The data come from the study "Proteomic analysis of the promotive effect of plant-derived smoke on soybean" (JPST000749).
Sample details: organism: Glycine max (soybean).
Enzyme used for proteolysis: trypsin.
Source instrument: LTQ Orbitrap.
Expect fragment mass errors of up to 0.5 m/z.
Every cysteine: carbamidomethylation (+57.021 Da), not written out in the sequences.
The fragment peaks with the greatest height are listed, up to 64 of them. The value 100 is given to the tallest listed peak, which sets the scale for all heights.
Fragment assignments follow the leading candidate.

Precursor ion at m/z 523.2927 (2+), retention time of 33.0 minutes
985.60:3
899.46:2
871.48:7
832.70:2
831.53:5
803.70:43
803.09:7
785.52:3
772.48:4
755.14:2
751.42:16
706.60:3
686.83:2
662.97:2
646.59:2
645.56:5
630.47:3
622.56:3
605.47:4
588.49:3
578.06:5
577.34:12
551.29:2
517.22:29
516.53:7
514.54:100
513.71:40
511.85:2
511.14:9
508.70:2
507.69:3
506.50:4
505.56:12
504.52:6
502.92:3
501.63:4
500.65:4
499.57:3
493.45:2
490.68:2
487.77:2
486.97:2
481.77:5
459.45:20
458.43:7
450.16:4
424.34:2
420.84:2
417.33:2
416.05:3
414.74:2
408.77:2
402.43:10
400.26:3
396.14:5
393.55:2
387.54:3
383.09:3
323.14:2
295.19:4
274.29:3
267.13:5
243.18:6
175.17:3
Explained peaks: y1 at 175.17, b3 at 243.18, y2 at 274.29, y7++ at 402.43, b5-NH3 at 424.34, y4 at 458.43, y8++ at 459.45, parent-H2O++ at 514.54, y5 at 605.47, y6 at 706.60, b8 at 772.48, y7-H2O at 785.52, y7 at 803.70, b9 at 871.48
What it could be:
#1 AGNPTFALVR: 0.99
Mods: none | Matched intensity: 45% | Neutral mass: 1044.571 Da | Residues whose order the peaks leave open: A1-G2, A7-L8